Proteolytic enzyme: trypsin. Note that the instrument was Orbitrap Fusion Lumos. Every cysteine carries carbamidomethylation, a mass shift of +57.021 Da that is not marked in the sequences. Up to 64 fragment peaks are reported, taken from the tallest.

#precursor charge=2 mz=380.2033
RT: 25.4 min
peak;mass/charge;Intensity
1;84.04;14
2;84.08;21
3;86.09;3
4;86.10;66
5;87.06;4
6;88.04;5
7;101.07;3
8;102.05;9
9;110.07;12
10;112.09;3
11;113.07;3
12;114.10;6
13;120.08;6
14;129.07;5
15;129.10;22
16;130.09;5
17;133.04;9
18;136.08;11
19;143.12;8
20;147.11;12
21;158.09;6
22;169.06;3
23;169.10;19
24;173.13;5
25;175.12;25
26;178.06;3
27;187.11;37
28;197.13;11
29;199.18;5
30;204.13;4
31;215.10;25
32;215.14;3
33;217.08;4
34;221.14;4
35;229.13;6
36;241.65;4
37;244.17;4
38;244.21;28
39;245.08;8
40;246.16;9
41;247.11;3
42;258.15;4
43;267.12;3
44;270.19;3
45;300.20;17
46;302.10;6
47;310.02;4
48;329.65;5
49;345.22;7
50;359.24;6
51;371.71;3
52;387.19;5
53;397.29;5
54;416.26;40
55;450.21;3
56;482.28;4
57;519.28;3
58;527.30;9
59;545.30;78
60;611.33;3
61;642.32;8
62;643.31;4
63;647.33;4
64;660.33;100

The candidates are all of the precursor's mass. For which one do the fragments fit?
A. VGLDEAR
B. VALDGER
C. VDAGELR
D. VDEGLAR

Answer: D, VDEGLAR. How many b and y ions match? 3 for A, 2 for B, 4 for C and 7 for D.

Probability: 99%
Peak annotations:
| m/z | ion |
|---|---|
| 84.04 | E-H2O immonium |
| 86.10 | L/I immonium |
| 88.04 | D immonium |
| 102.05 | E immonium |
| 112.09 | R-NH3 immonium |
| 158.09 | y1-NH3 |
| 175.12 | y1 |
| 187.11 | a2 |
| 215.10 | b2 |
| 217.08 | internal-DE-CO |
| 229.13 | y2-NH3 |
| 245.08 | internal-DE |
| 246.16 | y2 |
| 302.10 | internal-DEG |
| 359.24 | y3 |
| 416.26 | y4 |
| 527.30 | y5-H2O |
| 545.30 | y5 |
| 642.32 | y6-H2O |
| 643.31 | y6-NH3 |
| 660.33 | y6 |